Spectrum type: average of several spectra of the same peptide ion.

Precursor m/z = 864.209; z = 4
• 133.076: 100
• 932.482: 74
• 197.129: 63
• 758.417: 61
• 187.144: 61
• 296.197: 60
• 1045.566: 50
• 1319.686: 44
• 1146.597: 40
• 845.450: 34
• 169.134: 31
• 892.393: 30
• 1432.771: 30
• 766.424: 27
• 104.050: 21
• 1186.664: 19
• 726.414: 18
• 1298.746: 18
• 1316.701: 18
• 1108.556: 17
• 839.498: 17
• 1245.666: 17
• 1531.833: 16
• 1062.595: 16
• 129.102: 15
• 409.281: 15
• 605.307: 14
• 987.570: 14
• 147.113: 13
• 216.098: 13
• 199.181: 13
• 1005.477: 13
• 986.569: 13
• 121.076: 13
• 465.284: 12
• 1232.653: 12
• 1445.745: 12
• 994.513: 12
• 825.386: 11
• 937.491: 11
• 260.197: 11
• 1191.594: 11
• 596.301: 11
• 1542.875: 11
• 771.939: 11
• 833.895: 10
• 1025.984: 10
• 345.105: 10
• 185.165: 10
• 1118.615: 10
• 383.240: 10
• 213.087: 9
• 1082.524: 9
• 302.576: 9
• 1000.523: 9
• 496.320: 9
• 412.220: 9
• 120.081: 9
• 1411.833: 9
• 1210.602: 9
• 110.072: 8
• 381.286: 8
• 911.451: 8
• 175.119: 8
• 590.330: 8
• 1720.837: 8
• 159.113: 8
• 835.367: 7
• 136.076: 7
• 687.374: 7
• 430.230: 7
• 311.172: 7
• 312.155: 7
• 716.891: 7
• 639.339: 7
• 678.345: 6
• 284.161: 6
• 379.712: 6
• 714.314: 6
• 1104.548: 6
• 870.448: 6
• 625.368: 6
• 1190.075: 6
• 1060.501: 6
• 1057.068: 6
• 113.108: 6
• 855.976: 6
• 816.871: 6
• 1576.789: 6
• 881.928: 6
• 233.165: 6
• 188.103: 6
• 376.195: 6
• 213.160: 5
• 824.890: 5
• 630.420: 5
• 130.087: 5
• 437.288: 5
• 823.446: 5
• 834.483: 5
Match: KIITHPNFNGNTLDNDIM[Oxidation]LIKLSSPATLNSR, tentative, 60%
Interpreted peaks: 110.072 -> imm H, 120.081 -> imm F, 169.134 -> b3-H2O 2+, 175.119 -> y1, 345.105 -> DND internal, 376.195 -> y3, 379.712 -> y7 2+, 465.284 -> IITH internal, 590.330 -> y5, 716.891 -> b13-H2O 2+, 758.417 -> y7, 845.450 -> y8, 932.482 -> y9, 1045.566 -> y10, 1319.686 -> b12-H2O

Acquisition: Source species: Escherichia coli. Fragmentation | HCD.